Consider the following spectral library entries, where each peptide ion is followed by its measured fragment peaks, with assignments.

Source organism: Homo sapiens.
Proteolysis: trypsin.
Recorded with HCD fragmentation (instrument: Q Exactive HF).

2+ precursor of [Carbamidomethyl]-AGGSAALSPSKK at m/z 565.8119
1) 84.081 -> 28 "imm. K-17"
2) 86.097 -> 10 "imm. L/I"
3) 101.071 -> 100 "a1"
4) 102.055 -> 8
5) 110.072 -> 14
6) 112.087 -> 11
7) 115.087 -> 7 "internal AA-28"
8) 129.102 -> 54 "y1-18"
9) 130.087 -> 8 "y1-17"
10) 136.076 -> 13
11) 143.081 -> 7 "internal AA"
12) 147.113 -> 27 "y1"
13) 158.092 -> 44 "a2"
14) 169.061 -> 9
15) 175.119 -> 75
16) 186.087 -> 65 "b2"
17) 198.087 -> 8
18) 218.150 -> 9
19) 243.109 -> 17 "b3"
20) 244.166 -> 8
21) 249.160 -> 9
22) 272.131 -> 26
23) 294.182 -> 16
24) 302.147 -> 10 "a4"
25) 312.130 -> 16 "b4-18"
26) 313.190 -> 12 "internal PSK"
27) 319.162 -> 9
28) 321.157 -> 10
29) 322.187 -> 10
30) 330.142 -> 19 "b4"
31) 338.147 -> 6
32) 383.166 -> 25 "b5-18"
33) 391.197 -> 8
34) 401.177 -> 11 "b5"
35) 427.193 -> 7
36) 435.197 -> 11
37) 450.245 -> 12
38) 455.188 -> 15
39) 459.293 -> 41 "y4"
40) 472.217 -> 16 "b6"
41) 473.271 -> 8 "y10^2"
42) 501.783 -> 13 "y11^2"
43) 530.267 -> 7
44) 530.785 -> 6
45) 531.253 -> 7
46) 543.301 -> 27
47) 546.324 -> 35 "y5"
48) 547.293 -> 28
49) 548.289 -> 46
50) 549.261 -> 7
51) 552.307 -> 61
52) 556.815 -> 15
53) 557.298 -> 9 "precursor-17^2"
54) 557.784 -> 9
55) 659.409 -> 37 "y6"
56) 730.446 -> 45 "y7"
57) 801.483 -> 29 "y8"
58) 816.419 -> 6
59) 817.445 -> 11
60) 888.520 -> 22 "y9"
61) 889.511 -> 7
62) 945.538 -> 47 "y10"
63) 946.530 -> 20
64) 1002.558 -> 43 "y11"
Posterior probability: 85%